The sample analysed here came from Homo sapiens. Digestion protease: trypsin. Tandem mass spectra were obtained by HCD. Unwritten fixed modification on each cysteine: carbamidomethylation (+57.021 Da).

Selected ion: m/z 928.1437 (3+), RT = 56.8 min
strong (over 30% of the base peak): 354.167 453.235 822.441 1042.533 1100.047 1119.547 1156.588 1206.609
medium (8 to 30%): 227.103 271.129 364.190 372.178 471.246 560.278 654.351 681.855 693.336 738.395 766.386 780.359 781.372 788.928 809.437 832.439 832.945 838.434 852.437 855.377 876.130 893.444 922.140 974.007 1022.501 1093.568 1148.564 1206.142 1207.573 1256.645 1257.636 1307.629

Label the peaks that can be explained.
1156.588 [y21++] | 354.167 [b3-H2O] | 1119.547 [y10] | 1100.047 [y20++] | 453.235 [b4-H2O] | 1042.533 [y19++] | 372.178 [b3] | 780.359 [y7] | 922.140 [parent-H2O+++] | 560.278 [y10++] | 271.129 [b2] | 738.395 [b13++] | 893.444 [y8] | 832.945 [b15++ M+1] | 1307.629 [y12] | 974.007 [y18++] | 832.439 [b15++] | 788.928 [b14++] | 1022.501 [y9] | 693.336 [y6] | 471.246 [b4] | 227.103 [int PE] | 1093.568 [b9] | 1256.645 [y23++] | 681.855 [b12++]

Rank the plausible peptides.
1) (+42.01)-DLTVLDHTRPTALTSPELSSWSASR - confident

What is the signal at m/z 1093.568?
The m/z 1093.568 peak is b9, meaning the first 9 residues (DLTVLDHTR), charge 1+.